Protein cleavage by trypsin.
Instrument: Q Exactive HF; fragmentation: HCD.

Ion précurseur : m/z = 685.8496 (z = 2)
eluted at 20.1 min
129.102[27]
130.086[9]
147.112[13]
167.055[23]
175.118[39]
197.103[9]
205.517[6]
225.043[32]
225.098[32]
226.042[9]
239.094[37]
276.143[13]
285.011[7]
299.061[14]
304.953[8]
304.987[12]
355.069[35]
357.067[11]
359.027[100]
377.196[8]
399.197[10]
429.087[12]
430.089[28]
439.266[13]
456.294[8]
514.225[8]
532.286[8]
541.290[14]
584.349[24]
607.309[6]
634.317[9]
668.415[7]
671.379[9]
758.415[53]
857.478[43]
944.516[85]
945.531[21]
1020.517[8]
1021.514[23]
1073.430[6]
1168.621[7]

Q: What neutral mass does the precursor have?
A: Take the m/z, subtract 1.00728, multiply what remains by 2, and you get 1369.685 Da.

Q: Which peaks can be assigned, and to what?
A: 175.118 is y(1), 584.349 is y(5), 671.379 is y(6), 758.415 is y(7), 857.478 is y(8), 944.516 is y(9), 541.290 is y(10)^2, 514.225 is b(5), 532.286 is y(10)-H2O^2

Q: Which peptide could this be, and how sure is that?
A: TTSHSVSSPALQR
How sure: confident, 99%

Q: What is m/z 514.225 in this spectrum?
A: The peak at m/z 514.225 is assigned to b(5), which represents the first 5 residues (TTSHS), charge 1+.

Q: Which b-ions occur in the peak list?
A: b5.

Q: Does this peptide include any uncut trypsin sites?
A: Zero missed sites.